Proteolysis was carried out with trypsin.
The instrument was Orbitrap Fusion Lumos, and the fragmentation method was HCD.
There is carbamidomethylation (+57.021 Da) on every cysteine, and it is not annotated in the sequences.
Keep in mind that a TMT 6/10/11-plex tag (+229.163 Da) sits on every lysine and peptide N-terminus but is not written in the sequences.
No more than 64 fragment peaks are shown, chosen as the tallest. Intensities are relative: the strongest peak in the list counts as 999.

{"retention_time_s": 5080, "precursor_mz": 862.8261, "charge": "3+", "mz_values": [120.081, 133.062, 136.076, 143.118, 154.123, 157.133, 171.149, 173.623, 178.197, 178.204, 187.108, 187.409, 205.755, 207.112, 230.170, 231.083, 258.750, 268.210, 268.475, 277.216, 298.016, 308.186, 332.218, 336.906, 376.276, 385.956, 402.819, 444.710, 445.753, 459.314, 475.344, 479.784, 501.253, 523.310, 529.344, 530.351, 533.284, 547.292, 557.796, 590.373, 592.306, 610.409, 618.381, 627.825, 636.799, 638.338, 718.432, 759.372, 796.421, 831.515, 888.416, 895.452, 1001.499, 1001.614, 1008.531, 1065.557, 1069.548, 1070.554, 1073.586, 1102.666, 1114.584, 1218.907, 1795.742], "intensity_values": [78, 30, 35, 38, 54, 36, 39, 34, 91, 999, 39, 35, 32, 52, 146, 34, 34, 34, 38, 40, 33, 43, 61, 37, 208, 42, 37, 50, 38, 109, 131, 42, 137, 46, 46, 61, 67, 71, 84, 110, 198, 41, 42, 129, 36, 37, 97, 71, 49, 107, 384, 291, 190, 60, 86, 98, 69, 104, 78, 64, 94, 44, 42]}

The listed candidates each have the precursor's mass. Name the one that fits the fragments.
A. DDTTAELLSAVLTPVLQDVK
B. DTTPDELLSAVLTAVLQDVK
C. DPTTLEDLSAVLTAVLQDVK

Option B. Matched b and y ion counts: 5 for A, 12 for B and 9 for C.

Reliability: 0.99
Interpreted peaks:
- 376.276: y1
- 475.344: y2
- 590.373: y3
- 718.432: y4
- 831.515: y5
- 1001.614: y7
- 1102.666: y8
- 547.292: b3
- 759.372: b5
- 888.416: b6
- 1001.499: b7
- 1114.584: b8
- 230.170: intact tag